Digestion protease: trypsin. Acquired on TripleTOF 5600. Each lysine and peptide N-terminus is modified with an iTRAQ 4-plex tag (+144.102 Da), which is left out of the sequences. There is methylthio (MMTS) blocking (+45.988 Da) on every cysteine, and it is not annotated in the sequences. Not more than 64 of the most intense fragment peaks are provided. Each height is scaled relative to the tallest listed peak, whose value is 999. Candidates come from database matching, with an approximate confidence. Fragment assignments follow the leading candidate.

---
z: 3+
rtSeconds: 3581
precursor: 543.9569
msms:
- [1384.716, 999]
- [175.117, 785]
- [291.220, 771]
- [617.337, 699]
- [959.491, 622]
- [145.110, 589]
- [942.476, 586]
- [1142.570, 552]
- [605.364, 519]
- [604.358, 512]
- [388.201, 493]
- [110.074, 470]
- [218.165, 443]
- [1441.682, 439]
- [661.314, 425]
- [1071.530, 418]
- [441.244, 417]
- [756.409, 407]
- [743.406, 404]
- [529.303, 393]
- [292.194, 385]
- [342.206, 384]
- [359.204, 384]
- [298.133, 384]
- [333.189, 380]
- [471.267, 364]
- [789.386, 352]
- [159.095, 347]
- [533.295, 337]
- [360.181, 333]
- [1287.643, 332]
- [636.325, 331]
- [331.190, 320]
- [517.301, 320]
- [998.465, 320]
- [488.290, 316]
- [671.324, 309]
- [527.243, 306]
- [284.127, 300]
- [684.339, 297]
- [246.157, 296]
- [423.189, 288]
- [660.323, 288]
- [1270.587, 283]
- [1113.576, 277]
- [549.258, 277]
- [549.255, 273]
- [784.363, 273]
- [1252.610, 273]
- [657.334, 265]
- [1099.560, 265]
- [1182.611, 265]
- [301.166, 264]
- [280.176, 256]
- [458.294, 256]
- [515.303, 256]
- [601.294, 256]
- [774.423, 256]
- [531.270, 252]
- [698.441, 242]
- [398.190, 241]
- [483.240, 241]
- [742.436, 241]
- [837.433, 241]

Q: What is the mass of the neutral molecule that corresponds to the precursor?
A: It is 1628.849 Da, since (m/z − 1.00728) × 3 gives that value.

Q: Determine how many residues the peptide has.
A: 12 residues long.

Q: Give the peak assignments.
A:
- y1, 175.117
- y4, 488.290
- y5, 617.337
- y7, 959.491
- y10, 1287.643
- y11, 1384.716
- b1, 246.157
- b3, 471.267
- b8, 1142.570
- y6-NH3, 756.409
- y7-NH3, 942.476
- y8-NH3, 1071.530
- y11-NH3²⁺, 684.339
- a1, 218.165
- tag ion, 145.110

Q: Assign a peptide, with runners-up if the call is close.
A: TPQAEWREEALR (99%)

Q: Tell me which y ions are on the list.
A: y1, y4, y5, y7, y10 and y11.

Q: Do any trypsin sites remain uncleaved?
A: Yes, 1; the enzyme did not cut after R7.

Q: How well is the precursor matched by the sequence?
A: Taking 543.9537 as the calculated m/z, the error equals +5.9 ppm.